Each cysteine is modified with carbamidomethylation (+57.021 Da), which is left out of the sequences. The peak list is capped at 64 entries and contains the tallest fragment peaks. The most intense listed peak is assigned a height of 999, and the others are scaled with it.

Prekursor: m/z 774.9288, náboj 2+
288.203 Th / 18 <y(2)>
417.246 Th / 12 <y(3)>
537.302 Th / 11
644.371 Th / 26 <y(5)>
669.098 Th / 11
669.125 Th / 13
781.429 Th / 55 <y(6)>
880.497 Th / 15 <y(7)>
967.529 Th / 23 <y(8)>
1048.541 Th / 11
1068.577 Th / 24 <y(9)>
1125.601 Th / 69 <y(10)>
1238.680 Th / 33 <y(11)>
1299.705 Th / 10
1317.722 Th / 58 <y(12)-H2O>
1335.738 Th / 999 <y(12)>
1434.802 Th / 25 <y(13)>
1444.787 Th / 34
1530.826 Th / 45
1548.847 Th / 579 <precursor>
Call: NVPLGTSVHNIEIR (high)
PTMs: none; Calculated monoisotopic mass: 1547.8420 Da; Error: +0.7 ppm; Intensity explained: 94%; Observed mass: 1547.843 Da; Stretches of unproven order: N10-I11, I13-R14

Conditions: The sample was sourced from Akkermansia muciniphila ATCC BAA-835. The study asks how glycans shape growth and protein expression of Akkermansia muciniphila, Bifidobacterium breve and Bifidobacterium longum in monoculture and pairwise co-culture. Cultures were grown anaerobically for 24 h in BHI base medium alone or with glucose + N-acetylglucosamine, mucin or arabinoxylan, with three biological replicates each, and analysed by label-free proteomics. The sample: strain: ATCC BAA-835; treatment: monoculture; medium: BHI base medium; material: cell pellet; time: 24 h. Digestion protease: trypsin. Instrument for these spectra: timsTOF Pro.